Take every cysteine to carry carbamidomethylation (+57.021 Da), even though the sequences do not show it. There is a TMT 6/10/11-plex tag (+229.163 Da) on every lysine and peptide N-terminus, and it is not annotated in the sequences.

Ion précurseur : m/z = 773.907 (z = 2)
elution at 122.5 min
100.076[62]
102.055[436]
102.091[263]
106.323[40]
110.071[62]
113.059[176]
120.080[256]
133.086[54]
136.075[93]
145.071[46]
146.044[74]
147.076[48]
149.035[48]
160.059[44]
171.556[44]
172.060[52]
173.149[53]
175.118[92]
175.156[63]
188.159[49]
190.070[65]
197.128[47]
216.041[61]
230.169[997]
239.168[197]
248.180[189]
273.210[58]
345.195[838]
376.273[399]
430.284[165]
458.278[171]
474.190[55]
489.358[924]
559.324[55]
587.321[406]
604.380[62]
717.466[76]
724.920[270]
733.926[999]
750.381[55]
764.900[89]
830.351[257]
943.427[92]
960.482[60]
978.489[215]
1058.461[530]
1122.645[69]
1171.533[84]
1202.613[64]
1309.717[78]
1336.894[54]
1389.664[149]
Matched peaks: 376.273 [y1], 489.358 [y2], 604.380 [y3], 717.466 [y4], 960.482 [y5], 1202.613 [y7], 345.195 [b1], 458.278 [b2], 587.321 [b3], 830.351 [b4], 943.427 [b5], 1058.461 [b6], 1171.533 [b7], 430.284 [a2], 559.324 [a3], 724.920 [parent-H3PO4++], 764.900 [parent-H2O++], 102.055 [immonium E], 136.075 [immonium Y], 216.041 [immonium Y(ph)], 230.169 [intact tag]
First choice: DLEY[+79.9663]LDLK
Certainty: high
Alternative assignments: none close
PTMs: phosphorylation on Y4
Molecular formula: C62[13C]8H114N11[15N]2O23P
Calculated monoisotopic mass: 1545.8097 Da
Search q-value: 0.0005
From protein: Pleckstrin homology domain-containing family A member 7 (Plekha7, Q3UIL6)
Position in protein: 659-666
Taxon: Mus musculus

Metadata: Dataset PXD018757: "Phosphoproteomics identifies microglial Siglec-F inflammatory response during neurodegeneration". This one is from Mus musculus. Experimental condition: method: TMT labelled, phosphopeptide enrichment, LC-MS/MS; extract: phosphotyrosine enrichment. The protease used was trypsin. Fragmentation: HCD.